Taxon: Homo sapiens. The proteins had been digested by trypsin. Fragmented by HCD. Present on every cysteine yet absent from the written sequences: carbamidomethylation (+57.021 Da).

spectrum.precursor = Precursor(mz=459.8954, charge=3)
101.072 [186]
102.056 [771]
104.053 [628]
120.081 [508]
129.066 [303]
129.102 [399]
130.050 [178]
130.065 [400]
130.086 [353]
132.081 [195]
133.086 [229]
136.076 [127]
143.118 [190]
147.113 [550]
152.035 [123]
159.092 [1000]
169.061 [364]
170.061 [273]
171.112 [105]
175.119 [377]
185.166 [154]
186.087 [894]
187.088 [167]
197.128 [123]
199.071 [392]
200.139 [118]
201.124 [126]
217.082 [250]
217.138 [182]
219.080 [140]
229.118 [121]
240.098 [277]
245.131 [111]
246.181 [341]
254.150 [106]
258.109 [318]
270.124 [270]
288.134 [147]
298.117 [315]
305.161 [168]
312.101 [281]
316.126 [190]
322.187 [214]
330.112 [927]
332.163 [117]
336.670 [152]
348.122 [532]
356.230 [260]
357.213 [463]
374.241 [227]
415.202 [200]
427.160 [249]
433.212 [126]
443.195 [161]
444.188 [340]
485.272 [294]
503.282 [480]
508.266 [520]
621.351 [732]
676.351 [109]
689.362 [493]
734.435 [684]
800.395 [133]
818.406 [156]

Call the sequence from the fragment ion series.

The precursor sits at m/z 459.8954 with charge 3+, so the neutral mass is 1376.664 Da.

y series | from C-terminus | start H2O + H+ (19.018):
y1 147.113: +128.095 = K
y2 246.181: +99.068 = V
y3 374.241: +128.060 = Q
y4 503.282: +129.041 = E
y5 689.362: +186.080 = W
y6 818.406: +129.044 = E
From the last y ion to the intact peptide (MH+): 559.27 = a gap of unknown composition

Here is the b series, read from the N-terminus and starting from a proton (1.007):
b2 217.082: +216.075 = perhaps D + T, or E + S (order unknown)
b3 348.122: +131.040 = M

Joining the ladders at b 348.122 and y 818.406: 212.15 = perhaps L/I + V (order unknown)

Partial sequence: <216.075>M<212.15>EWEQVK.

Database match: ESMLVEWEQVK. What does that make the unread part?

- ES: calculated 216.075, observed 216.075
- LV: calculated 212.152, observed 212.15
Total: 1376.665 Da calculated, 1376.664 Da from the precursor.

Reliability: high
Ion assignments:
  159.092 Imm-W
  330.112 b3-18
  102.056 a1
  104.053 Imm-M
  147.113 y1
  348.122 b3
  689.362 y5
  503.282 y4
  357.213 y3-17
  129.102 y1-18
  199.071 b2-18
  130.086 y1-17
  246.181 y2
  444.188 internal-WEQ
  258.109 internal-EQ
  485.272 y4-18
  240.098 internal-EQ-18
  356.230 y3-18
  217.082 b2
  374.241 y3
  101.072 Imm-Q
  217.138 internal-ML-28
  443.195 b4-18
  818.406 y6
  336.670 y5-17(2+)
  219.080 internal-SM
  800.395 y6-18
  201.124 internal-VE-28
  229.118 internal-VE
  332.163 internal-SML
  245.131 internal-ML